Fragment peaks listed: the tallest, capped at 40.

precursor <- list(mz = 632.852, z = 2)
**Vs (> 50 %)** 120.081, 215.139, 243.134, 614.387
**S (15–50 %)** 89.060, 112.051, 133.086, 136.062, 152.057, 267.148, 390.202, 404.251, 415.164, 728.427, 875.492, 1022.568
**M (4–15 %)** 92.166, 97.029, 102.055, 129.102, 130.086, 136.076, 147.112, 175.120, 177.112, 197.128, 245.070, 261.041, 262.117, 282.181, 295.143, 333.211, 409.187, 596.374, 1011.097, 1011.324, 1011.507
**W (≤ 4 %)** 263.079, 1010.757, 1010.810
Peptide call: LEFFNPIASVK
Conf.: 99%
Theoretical neutral mass: 1263.6863 Da; Intensity explained: 66%; Backbone bonds with an ion: 7 of 10; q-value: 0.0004; From protein: cysteine synthase (CCNA_03740, A0A0H3CE62); Residues: 54-64; Order not shown by the fragments: L1-E2, P6-I7, S9-V10
Peak assignments: 147.112 y1+, 333.211 y3+, 404.251 y4+, 614.387 y6+, 728.427 y7+, 875.492 y8+, 1022.568 y9+, 243.134 b2+, 390.202 b3+, 129.102 y1-H2O+, 130.086 y1-NH3+, 596.374 y6-H2O+, 215.139 a2+, 262.117 internal FN, 267.148 internal FF-CO, 282.181 internal PIA, 295.143 internal FF, 409.187 internal FFN, 102.055 imm. E, 120.081 imm. F

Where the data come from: Species: Caulobacter vibrioides NA1000. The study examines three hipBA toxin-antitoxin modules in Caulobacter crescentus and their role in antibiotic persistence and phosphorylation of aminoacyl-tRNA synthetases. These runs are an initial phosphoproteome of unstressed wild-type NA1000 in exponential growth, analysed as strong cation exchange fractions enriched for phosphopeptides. Experimental condition: strain: NA1000; material: cells; genotype: wild type; time: exponential phase; medium: PYE; extract: SCX fraction, IMAC phosphopeptide enrichment. Proteolysis was carried out with trypsin. Fragment spectra were generated by HCD and measured on Q Exactive.